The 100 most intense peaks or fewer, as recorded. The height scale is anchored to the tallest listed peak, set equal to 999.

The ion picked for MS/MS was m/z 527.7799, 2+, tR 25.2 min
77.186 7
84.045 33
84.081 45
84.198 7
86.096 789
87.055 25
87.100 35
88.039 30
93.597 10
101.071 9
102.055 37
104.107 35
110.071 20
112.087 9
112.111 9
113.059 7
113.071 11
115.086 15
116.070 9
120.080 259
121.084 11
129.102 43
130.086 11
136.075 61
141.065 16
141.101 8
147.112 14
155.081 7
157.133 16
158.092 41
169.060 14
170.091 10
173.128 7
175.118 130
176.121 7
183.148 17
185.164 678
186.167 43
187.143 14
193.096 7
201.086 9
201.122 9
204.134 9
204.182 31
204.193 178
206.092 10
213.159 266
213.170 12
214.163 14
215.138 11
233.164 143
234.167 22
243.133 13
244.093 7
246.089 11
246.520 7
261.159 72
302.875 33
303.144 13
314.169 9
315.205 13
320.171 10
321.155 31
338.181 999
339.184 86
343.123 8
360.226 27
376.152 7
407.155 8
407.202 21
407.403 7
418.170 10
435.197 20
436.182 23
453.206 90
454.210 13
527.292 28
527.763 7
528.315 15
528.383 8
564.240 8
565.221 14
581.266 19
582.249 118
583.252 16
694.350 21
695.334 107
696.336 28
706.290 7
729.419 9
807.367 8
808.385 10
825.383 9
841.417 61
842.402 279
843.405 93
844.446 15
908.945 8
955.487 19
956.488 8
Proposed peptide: VIFLEN(+0.98)YR, 0.99
Elemental formula: C50H75N11O14 | Theoretical neutral mass: 1053.5495 Da | Precursor mass error: -4.0 ppm | Bond coverage: 7 of 7 | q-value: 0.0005 | Neutral mass: 1053.545 Da | Residues whose order the peaks leave open: none
What each peak is:
imm(E-H2O)	84.045
imm(L/I)	86.096
imm(L/I) isotope	87.100
imm(E)	102.055
imm(R-NH3)	112.087
imm(F)	120.080
imm(F) isotope	121.084
imm(Y)	136.075
y1-NH3	158.092
y1	175.118
y1 isotope	176.121
a2	185.164
a2 isotope	186.167
b2	213.159
b2 isotope	214.163
int(LE-CO)	215.138
int(IF-CO)	233.164
int(IF-CO) isotope	234.167
int(LE)	243.133
int(IF)	261.159
y2-H2O	320.171
y2-NH3	321.155
y2	338.181
y2 isotope	339.184
b3	360.226
y3-H2O	435.197
y3-NH3	436.182
y3	453.206
y3 isotope	454.210
y4-H2O	564.240
y4-NH3	565.221
y4	582.249
y4 isotope	583.252
y5	695.334
y5 isotope	696.336
y6	842.402
y6 isotope	843.405
y7	955.487
y7 isotope	956.488

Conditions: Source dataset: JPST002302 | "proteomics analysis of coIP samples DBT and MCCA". Material from Mus musculus was analysed. Recorded for this sample: genotype: wild type; treatment: anti-DBT antibody pull-down. Protein digestion was performed with trypsin. The peptide ions were fragmented by HCD; the mass spectrometer was Q Exactive.